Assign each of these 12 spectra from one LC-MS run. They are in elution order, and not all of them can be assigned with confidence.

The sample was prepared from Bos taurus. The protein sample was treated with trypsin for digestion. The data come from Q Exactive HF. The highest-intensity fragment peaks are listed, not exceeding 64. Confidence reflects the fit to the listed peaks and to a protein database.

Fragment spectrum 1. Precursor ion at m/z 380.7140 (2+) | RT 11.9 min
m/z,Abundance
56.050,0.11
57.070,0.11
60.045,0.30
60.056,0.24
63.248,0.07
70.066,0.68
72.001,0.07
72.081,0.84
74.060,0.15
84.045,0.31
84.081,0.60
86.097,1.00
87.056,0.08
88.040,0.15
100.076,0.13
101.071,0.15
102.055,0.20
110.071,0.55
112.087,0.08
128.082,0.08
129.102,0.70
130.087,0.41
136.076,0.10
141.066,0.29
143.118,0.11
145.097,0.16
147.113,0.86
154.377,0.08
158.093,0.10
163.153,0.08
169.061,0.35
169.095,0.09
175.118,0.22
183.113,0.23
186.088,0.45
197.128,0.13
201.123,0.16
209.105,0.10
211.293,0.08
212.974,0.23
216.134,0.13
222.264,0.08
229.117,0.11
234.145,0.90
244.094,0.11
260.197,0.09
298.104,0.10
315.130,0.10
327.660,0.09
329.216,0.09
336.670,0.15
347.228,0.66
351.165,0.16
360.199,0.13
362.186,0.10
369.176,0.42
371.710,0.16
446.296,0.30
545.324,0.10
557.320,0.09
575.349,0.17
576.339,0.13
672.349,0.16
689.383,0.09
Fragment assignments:
  60.045 imm(S)
  72.081 imm(V)
  84.045 imm(E-18)
  84.081 imm(K-17)
  86.097 imm(L/I)
  87.056 imm(N)
  102.055 imm(E)
  129.102 y1-18
  130.087 y1-17
  147.113 y1
  158.093 a2
  169.061 b2-17
  183.113 int(IS-18)
  186.088 b2
  201.123 int(IS)
  216.134 y2-18
  229.117 int(EV)
  234.145 y2
  244.094 int(NE)
  298.104 b3-17
  315.130 b3
  329.216 y3-18
  347.228 y3
  371.710 prec-18^2
  446.296 y4
  689.383 y6
Potential peptides:
1. ANEVISK [95%]
Chemical formula: C32H57N9O12

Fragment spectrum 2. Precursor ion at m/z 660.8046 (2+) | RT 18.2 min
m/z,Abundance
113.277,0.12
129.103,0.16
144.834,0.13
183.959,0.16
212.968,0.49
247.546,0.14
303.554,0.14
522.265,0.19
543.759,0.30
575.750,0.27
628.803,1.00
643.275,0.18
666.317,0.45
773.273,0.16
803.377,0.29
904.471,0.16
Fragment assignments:
  522.265 y4
  575.750 y10^2
  628.803 prec-64^2
  666.317 y6
  803.377 y7
Potential peptides:
1. GLAM[Oxidation]EHGSPYSR [90%]
Chemical formula: C55H85N17O19S | Protein's organism: Bos taurus

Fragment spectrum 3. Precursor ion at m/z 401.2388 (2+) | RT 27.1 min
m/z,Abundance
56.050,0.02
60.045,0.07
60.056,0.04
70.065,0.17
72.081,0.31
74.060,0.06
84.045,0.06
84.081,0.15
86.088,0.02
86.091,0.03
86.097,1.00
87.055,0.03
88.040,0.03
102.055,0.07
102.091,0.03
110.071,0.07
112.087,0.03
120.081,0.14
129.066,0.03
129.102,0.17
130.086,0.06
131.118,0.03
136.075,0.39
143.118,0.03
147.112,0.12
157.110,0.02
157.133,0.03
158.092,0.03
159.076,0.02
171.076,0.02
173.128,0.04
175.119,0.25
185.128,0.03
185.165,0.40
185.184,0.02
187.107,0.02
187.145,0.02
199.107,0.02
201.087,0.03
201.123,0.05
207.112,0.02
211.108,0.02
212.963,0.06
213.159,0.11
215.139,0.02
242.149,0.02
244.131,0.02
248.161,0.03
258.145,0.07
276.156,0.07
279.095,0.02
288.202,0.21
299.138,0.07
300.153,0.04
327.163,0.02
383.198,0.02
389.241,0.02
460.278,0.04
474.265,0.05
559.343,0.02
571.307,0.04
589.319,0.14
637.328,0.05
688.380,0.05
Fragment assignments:
  72.081 imm(V)
  84.045 imm(E-18)
  84.081 imm(K-17)
  86.097 imm(L/I)
  102.055 imm(E)
  129.102 y1-18
  130.086 y1-17
  147.112 y1
  157.133 int(AI-28)
  185.128 int(AI)
  185.165 a2
  201.087 int(EA)
  213.159 b2
  258.145 y2-18
  276.156 y2
  300.153 int(VEA)
  389.241 y3
  460.278 y4
  571.307 y5-18
  589.319 y5
  688.380 y6
Potential peptides:
1. LVEAIEK [65%]
2. LVEALEK [30%]

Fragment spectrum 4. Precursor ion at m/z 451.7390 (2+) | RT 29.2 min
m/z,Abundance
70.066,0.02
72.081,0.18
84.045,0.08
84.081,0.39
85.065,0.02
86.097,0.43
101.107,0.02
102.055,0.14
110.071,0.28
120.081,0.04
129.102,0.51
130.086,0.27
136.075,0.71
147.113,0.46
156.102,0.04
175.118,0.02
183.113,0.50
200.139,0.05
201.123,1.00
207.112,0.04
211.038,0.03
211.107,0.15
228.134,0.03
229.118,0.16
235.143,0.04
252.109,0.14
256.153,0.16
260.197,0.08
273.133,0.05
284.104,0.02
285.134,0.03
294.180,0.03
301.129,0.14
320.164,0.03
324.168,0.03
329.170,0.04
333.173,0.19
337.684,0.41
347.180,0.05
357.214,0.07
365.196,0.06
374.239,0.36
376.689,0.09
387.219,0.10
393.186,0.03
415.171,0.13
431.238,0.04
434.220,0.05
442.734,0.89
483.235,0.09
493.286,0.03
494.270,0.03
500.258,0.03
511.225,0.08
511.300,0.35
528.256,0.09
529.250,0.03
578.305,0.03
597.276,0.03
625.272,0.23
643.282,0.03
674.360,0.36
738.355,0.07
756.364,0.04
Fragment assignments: no ion series assigned
Potential peptides: unassigned

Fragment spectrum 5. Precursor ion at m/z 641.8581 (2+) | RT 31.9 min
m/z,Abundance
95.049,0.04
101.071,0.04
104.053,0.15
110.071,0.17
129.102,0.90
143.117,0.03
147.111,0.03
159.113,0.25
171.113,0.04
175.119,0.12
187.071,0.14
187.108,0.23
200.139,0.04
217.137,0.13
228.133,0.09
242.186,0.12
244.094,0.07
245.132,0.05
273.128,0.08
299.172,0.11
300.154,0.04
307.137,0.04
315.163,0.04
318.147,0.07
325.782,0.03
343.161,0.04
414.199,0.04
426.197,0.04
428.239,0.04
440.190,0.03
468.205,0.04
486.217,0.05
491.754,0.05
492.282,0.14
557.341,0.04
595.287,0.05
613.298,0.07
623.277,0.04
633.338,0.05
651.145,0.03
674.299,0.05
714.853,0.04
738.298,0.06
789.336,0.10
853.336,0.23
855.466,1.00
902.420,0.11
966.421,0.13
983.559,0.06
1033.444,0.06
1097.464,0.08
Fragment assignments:
  175.119 y1
  187.071 b2
  300.154 b3
  428.239 y8^2
  492.282 y9^2
  557.341 y5
  633.338 prec-17^2
  855.466 y8
  983.559 y9
Potential peptides:
1. DALKPNSPLTAR [90%]
Chemical formula: C55H95N17O18
Another precursor seems to contribute: SVMIDEDM[Oxidation]TAR (2+, m/z 642.28): b2 187.108, b3 318.147, y7 853.336, y8 966.421, y9 1097.464

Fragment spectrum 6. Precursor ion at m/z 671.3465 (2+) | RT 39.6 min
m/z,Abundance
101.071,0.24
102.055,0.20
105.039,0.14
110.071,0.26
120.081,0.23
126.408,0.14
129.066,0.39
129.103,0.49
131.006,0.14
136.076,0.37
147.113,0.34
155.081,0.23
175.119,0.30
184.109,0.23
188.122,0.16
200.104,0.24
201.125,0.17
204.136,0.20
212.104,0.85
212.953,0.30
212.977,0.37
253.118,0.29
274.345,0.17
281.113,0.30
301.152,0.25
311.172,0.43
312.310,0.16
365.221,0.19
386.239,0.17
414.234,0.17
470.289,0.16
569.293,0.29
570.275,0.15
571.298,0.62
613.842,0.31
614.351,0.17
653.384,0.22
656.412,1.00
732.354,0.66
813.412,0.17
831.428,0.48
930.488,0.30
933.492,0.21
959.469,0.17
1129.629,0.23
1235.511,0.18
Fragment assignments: no ion series assigned
Potential peptides: unidentified

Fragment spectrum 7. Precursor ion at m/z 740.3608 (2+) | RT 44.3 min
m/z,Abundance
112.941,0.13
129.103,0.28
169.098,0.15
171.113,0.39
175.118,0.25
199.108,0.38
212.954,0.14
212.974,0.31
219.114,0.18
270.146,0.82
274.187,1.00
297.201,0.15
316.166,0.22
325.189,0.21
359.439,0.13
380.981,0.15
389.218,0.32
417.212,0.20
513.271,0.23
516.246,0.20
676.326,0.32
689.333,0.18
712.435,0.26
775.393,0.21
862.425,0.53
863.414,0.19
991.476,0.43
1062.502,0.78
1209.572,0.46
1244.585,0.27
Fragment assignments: no ion series assigned
Potential peptides: not identified
Seems to contain ions of: TPAFAESVTEGDVR (2+, m/z 739.86): y1 175.118, b2 199.108, b3 270.146, y2 274.187, b4 417.212, y6 676.326, y7 775.393, y8 862.425, y10 1062.502, y11 1209.572

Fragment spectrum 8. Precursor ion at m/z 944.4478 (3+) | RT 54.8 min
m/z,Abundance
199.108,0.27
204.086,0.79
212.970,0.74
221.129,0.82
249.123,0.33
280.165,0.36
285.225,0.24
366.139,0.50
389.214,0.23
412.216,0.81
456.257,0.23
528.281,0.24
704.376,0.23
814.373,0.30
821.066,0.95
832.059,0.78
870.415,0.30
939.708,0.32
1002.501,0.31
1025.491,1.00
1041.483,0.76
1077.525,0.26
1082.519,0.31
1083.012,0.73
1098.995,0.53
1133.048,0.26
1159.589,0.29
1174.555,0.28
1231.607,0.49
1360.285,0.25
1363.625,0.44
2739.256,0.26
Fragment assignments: no ion series assigned
Potential peptides: unidentified

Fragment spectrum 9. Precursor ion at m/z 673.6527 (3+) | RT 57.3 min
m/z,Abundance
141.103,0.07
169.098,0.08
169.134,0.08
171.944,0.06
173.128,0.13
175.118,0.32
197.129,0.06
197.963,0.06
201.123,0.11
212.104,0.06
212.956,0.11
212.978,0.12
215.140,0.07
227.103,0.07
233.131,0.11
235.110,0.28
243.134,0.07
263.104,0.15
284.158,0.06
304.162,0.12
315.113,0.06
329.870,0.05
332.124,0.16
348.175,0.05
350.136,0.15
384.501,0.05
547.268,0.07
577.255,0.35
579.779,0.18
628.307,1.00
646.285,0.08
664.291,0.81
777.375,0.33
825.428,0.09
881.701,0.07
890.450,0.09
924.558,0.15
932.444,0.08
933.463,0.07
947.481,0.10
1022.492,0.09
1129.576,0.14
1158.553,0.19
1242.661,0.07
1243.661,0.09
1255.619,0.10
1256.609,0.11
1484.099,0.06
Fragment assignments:
  175.118 y1
  235.110 a2
  263.104 b2
  332.124 b3-18
  350.136 b3
  579.779 y10^2
  628.307 y11^2
  932.444 y8
  1158.553 y10
  1255.619 y11
Potential peptides:
1. DFSLTEAPPEYDSVHGVR [90%]
Chemical formula: C89H131N23O31 | Protein's organism: Bos taurus

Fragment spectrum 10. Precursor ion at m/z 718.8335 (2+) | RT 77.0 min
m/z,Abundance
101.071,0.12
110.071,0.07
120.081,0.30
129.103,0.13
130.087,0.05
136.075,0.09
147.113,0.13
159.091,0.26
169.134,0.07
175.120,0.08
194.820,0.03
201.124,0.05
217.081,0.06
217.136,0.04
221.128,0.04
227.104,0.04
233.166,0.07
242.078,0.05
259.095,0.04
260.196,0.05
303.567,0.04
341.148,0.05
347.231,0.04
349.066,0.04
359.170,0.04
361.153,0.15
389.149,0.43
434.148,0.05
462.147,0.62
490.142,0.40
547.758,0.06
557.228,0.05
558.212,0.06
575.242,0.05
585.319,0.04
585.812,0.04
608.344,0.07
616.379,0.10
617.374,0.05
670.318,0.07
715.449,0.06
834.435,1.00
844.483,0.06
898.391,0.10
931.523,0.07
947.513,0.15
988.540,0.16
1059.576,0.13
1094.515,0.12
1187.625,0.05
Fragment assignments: no ion series assigned
Potential peptides: not identified

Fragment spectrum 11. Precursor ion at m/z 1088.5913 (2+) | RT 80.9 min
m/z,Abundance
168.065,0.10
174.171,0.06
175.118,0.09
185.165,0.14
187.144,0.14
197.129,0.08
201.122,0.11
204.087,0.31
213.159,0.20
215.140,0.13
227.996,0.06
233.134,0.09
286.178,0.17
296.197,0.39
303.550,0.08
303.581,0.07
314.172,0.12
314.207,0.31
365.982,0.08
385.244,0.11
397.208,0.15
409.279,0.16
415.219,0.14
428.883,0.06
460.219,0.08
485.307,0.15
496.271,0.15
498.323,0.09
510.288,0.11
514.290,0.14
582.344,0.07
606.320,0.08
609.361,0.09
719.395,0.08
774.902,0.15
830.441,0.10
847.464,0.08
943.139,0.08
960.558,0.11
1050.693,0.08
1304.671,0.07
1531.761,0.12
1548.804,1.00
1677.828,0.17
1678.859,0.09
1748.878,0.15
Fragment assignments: no ion series assigned
Potential peptides: no reliable match

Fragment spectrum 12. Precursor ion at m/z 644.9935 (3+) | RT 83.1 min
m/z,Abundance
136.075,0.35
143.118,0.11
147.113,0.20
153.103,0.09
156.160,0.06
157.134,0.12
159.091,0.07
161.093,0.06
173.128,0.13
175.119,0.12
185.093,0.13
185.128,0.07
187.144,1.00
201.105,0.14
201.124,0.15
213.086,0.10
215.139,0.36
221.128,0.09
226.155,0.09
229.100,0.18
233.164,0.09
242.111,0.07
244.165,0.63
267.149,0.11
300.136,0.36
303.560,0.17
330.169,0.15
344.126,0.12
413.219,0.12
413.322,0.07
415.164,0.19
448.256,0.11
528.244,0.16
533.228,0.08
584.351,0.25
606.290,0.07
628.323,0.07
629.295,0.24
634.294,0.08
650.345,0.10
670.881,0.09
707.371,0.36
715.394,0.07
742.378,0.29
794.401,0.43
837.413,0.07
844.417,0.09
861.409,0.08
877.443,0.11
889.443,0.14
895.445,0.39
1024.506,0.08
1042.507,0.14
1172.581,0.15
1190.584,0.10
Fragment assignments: no ion series assigned
Potential peptides: unassigned
Seems to contain ions of: TLDPMAIFFTSGTTGFPK (3+, m/z 644.32): y1 147.113, b2 215.139, y2 244.165, b3 330.169, y4 448.256, b6 629.295, y7 707.371, b7 742.378, y8 794.401, b8 889.443